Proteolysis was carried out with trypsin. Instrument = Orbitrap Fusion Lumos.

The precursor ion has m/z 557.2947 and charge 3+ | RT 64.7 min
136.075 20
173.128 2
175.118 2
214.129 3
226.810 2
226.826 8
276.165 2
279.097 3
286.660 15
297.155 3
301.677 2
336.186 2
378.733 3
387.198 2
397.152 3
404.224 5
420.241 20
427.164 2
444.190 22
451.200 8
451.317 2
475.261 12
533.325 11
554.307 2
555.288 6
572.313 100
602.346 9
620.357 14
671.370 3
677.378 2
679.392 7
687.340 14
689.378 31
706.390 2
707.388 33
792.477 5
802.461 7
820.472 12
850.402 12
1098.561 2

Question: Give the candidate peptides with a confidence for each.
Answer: [TMTpro]-DLSSLYDPAQTR
Confidence: 99%
Alternatives: none

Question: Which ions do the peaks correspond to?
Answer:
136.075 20 imm. Y
173.128 2 unknown
175.118 2 y1
214.129 3 unknown
226.810 2 unknown
226.826 8 unknown
276.165 2 y2
279.097 3 int YD
286.660 15 y5 2+
297.155 3 int PAQ
301.677 2 unknown
336.186 2 unknown
378.733 3 unknown
387.198 2 y3-NH3
397.152 3 unknown
404.224 5 y3
420.241 20 b1
427.164 2 unknown
444.190 22 unknown
451.200 8 unknown
451.317 2 unknown
475.261 12 y4
533.325 11 b2
554.307 2 y5-H2O
555.288 6 y5-NH3
572.313 100 y5
602.346 9 b3-H2O
620.357 14 b3
671.370 3 unknown
677.378 2 unknown
679.392 7 a4
687.340 14 y6
689.378 31 b4-H2O
706.390 2 unknown
707.388 33 b4
792.477 5 a5
802.461 7 b5-H2O
820.472 12 b5
850.402 12 y7
1098.561 2 b7

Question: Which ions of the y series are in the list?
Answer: y1, y2, y3, y4, y5, y6 and y7.

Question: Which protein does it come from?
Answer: Putative type 4 fimbrial biogenesis protein PilM (pilM, Q6MMP1), residues 155 to 166.

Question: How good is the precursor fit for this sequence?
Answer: Theoretical m/z = 557.2954, thus error = -1.2 ppm.